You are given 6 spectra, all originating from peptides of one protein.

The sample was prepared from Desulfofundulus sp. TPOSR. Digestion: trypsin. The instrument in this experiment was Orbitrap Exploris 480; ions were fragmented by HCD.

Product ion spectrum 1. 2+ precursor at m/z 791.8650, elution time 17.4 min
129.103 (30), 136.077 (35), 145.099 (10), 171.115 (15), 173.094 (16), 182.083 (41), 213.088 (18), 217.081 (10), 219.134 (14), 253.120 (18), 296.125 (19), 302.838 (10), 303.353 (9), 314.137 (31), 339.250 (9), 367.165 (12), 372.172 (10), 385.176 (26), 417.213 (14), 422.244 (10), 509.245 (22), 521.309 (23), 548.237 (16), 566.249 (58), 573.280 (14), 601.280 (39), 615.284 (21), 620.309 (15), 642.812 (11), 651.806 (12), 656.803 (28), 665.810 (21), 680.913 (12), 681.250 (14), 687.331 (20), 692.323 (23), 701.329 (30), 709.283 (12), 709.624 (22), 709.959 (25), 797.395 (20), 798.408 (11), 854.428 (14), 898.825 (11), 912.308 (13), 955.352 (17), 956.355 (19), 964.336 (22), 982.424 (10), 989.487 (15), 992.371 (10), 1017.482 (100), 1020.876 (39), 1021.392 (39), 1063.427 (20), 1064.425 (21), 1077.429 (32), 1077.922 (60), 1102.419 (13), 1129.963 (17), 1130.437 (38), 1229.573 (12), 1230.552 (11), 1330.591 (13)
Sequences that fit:
1) YGKDHPVGYPDTAY (0.99)
Peak annotations: 136.077 is Imm-Y, 182.083 is y1, 253.120 is y2, 296.125 is int PDT-18, 314.137 is int PDT, 385.176 is int PDTA, 417.213 is int PVGY, 509.245 is b9^2, 548.237 is y5-18, 566.249 is y5, 573.280 is a5, 601.280 is b5, 615.284 is b11^2, 656.803 is b12-18^2, 665.810 is b12^2, 692.323 is b13-18^2, 701.329 is b13^2, 797.395 is b7, 854.428 is b8, 989.487 is a9, 1017.482 is b9, 1229.573 is b11, 1330.591 is b12

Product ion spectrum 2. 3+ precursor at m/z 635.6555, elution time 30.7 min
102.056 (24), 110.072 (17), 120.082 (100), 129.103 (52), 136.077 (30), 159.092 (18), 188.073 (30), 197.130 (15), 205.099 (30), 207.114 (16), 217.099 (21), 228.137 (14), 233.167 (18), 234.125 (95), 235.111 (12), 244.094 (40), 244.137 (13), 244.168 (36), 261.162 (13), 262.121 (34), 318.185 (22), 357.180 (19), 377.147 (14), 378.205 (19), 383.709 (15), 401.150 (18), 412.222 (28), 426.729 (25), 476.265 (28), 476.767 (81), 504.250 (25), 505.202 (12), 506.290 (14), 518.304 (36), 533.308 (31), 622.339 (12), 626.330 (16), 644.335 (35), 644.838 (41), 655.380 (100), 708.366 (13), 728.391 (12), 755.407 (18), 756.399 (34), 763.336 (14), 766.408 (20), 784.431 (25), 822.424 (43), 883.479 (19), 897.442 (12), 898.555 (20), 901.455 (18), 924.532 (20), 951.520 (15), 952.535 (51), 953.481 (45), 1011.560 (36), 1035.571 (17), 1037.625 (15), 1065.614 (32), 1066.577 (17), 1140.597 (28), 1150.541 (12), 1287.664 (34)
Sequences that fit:
1) NFDQIFEGAVEPGKEPK (0.99)
Peak annotations: 102.056 is Imm-E, 120.082 is Imm-F, 129.103 is y1-18, 228.137 is int GAV, 234.125 is a2, 244.168 is y2, 262.121 is b2, 357.180 is int DQI, 377.147 is b3, 383.709 is y7-18^2, 412.222 is int EPGK, 504.250 is int FDQI, 505.202 is b4, 506.290 is y10^2, 644.335 is y12^2, 644.838 is y12^2 13C, 655.380 is y6, 756.399 is y14-17^2, 766.408 is y7-18, 784.431 is y7, 822.424 is y15^2, 883.479 is y8, 1011.560 is y10, 1140.597 is y11, 1287.664 is y12

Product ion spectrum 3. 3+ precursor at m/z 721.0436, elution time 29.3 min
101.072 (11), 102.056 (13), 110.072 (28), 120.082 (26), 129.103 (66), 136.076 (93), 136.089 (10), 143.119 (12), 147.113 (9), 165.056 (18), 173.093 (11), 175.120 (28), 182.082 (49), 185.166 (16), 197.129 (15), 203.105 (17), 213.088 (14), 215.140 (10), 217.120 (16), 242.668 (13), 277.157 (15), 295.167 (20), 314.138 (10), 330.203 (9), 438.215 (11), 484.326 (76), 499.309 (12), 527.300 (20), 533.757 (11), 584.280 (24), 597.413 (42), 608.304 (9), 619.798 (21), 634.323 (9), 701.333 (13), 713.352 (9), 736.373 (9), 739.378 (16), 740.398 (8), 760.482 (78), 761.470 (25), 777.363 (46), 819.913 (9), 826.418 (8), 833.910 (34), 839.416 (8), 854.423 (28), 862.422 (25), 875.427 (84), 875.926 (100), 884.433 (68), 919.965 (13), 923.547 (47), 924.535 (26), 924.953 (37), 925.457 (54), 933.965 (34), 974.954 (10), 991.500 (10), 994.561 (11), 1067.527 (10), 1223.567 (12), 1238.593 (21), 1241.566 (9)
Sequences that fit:
1) GKDHPVGYPDTAYYLPVIR (0.99)
Peak annotations: 110.072 is Imm-H, 136.076 is Imm-Y, 175.120 is y1, 242.668 is y4^2, 314.138 is int PDT, 438.215 is b4, 484.326 is y4, 533.757 is b10^2, 584.280 is b11^2, 597.413 is y5, 619.798 is b12^2, 701.333 is b13^2, 760.482 is y6, 839.416 is b15^2, 854.423 is b8, 923.547 is y7, 1238.593 is b12

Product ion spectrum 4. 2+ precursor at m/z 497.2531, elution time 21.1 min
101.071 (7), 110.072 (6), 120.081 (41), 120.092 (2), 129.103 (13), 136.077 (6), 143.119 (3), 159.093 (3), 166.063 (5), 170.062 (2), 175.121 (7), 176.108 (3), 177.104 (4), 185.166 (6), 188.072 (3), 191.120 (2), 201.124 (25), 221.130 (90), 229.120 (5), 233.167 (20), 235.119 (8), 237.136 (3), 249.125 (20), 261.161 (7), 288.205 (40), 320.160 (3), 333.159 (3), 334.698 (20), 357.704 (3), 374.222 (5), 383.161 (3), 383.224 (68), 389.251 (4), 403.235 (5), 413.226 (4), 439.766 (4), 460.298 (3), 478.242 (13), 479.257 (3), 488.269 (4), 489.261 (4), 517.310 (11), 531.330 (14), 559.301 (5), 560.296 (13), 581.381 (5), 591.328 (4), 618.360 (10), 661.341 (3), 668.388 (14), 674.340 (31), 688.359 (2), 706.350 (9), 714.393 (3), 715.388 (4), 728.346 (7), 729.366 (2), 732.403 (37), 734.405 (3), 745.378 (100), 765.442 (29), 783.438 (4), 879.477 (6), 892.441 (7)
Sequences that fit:
1) TFANARQW (0.99)
Peak annotations: 101.071 is Imm-Q, 120.081 is Imm-F, 159.093 is Imm-W, 221.130 is a2, 249.125 is b2, 320.160 is b3, 333.159 is y2, 413.226 is int ANAR, 489.261 is y3, 560.296 is y4, 661.341 is b6, 674.340 is y5, 728.346 is y6-17, 745.378 is y6, 892.441 is y7

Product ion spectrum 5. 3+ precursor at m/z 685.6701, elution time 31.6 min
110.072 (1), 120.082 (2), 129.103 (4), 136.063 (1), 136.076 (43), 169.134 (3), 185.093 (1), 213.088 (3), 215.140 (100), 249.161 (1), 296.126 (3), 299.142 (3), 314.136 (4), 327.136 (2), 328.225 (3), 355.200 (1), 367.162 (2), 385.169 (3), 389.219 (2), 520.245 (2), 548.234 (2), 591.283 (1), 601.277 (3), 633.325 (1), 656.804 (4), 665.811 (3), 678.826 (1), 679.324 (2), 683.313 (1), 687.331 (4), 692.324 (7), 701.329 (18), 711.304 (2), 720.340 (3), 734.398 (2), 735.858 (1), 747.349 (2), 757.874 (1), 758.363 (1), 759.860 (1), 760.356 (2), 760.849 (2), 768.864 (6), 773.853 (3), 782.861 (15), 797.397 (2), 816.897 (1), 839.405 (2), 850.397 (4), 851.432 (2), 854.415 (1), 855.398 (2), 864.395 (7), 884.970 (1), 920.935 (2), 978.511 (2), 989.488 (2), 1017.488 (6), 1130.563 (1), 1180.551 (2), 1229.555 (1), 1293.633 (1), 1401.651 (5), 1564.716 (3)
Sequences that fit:
1) YGKDHPVGYPDTAYYLPV (0.99)
Peak annotations: 110.072 is Imm-H, 136.076 is Imm-Y, 185.093 is int PD-28, 213.088 is int PD, 215.140 is y2, 296.126 is int PDT-18, 299.142 is int YY-28, 314.136 is int PDT, 327.136 is int YY, 328.225 is y3, 601.277 is b5, 656.804 is b12-18^2, 665.811 is b12^2, 692.324 is b13-18^2, 701.329 is b13^2, 711.304 is int PDTAYY, 773.853 is b14-18^2, 782.861 is b14^2, 797.397 is b7, 854.415 is b8, 864.395 is b15^2, 920.935 is b16^2, 989.488 is a9, 1017.488 is b9, 1229.555 is b11, 1401.651 is b13, 1564.716 is b14

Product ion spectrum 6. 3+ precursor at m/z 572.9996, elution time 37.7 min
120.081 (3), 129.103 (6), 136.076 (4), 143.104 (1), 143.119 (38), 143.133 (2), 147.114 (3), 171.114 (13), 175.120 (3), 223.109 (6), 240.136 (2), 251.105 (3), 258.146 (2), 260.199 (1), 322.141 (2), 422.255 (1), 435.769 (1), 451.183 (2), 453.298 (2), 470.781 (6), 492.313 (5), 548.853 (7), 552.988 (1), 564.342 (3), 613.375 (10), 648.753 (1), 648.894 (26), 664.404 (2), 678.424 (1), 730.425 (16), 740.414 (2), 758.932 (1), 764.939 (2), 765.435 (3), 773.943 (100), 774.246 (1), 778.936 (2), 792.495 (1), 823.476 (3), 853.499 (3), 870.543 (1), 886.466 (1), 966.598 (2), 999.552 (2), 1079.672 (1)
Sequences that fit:
1) AVSYAEILLNQAIRR (0.99)
Peak annotations: 136.076 is Imm-Y, 143.119 is a2, 171.114 is b2, 175.120 is y1, 223.109 is int SY-28, 240.136 is b3-18, 251.105 is int SY, 258.146 is b3, 322.141 is int SYA, 435.769 is y7^2, 451.183 is int SYAE, 492.313 is y8^2, 548.853 is y9^2, 613.375 is y10^2, 648.894 is y11^2, 730.425 is y12^2, 740.414 is y6-17, 764.939 is y13-18^2, 765.435 is y13-17^2, 773.943 is y13^2, 823.476 is y14^2, 853.499 is y7-17, 966.598 is y8-17, 1079.672 is y9-17

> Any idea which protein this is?
CO-methylating acetyl-CoA synthase (SAMN02745219_00980, A0A1M6DN89, Desulfofundulus thermosubterraneus).

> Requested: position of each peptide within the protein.
NFDQIFEGAVEPGKEPK (6-22), AVSYAEILLNQAIRR (35-49), YGKDHPVGYPDTAY (50-63), YGKDHPVGYPDTAYYLPV (50-67), GKDHPVGYPDTAYYLPVIR (51-69), TFANARQW (98-105).

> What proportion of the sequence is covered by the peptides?
60 out of 732 residues (8%).